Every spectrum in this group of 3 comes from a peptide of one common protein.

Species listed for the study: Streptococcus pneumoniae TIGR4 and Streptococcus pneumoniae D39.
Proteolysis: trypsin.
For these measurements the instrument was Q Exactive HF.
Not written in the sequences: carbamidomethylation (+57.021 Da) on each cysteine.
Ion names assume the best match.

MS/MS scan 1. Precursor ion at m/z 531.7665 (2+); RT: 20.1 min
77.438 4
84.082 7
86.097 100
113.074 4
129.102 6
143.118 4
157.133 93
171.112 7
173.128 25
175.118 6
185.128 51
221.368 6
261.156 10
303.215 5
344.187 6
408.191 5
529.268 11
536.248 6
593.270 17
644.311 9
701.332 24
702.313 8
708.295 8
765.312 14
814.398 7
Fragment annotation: {"imm K-NH3": 84.082, "imm L/I": 86.097, "y1-H2O": 129.102, "int(IG-CO)": 143.118, "a2": 157.133, "int(IG)": 171.112, "b2": 185.128, "y3": 261.156, "y4": 408.191, "y7-CH4SO": 529.268, "y6": 536.248, "y7": 593.270, "y8": 708.295, "y9": 765.312, "y10-CH4SO": 814.398}
Putative peptide: AIIGDGGAM(ox)GGK
Probability correct: 99%

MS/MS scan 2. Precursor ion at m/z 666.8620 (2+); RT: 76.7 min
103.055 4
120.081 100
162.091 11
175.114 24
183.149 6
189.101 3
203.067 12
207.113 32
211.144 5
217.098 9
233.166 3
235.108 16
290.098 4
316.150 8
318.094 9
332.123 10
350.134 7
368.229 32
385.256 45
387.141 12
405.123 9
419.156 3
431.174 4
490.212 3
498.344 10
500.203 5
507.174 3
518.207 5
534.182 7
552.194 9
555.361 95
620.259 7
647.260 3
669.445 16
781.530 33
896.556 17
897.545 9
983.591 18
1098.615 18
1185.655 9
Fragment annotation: {"imm F": 120.081, "int(LP-CO)": 183.149, "int(SD)": 203.067, "a2": 207.113, "int(LP)": 211.144, "b2-H2O": 217.098, "b2": 235.108, "int(SDS)": 290.098, "int(SDL)": 316.150, "int(DSD)": 318.094, "b3-H2O": 332.123, "b3": 350.134, "y3-NH3": 368.229, "y3": 385.256, "int(SDSD)": 405.123, "b4-H2O": 419.156, "int(DSDL)": 431.174, "y4": 498.344, "b5-H2O": 534.182, "b5": 552.194, "y5": 555.361, "y7": 781.530, "y8": 896.556, "y9": 983.591, "y10": 1098.615, "y11": 1185.655}
Putative peptide: FSDSDLIGLPIR
Probability correct: 99%

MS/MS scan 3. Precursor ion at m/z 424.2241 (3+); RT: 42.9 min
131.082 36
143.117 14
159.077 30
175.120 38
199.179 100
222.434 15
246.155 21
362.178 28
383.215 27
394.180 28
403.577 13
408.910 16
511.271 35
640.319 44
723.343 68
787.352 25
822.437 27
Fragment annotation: {"int(SA-CO)": 131.082, "int(SA)": 159.077, "y1": 175.120, "a2": 199.179, "y2": 246.155, "y6-CH4SO^2": 362.178, "y3": 383.215, "y6^2": 394.180, "y4": 511.271, "y5": 640.319, "y6": 787.352}
Putative peptide: LLSAVM(ox)EQHAR
Probability correct: 99%

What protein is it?
Proline--tRNA ligase (proS, Q04MI4, Streptococcus pneumoniae).

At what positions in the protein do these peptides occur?
AIIGDGGAMGGK (194-205), LLSAVMEQHAR (485-495), FSDSDLIGLPIR (566-577).

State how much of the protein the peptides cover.
Sequence coverage is 6% (35 of 617 residues).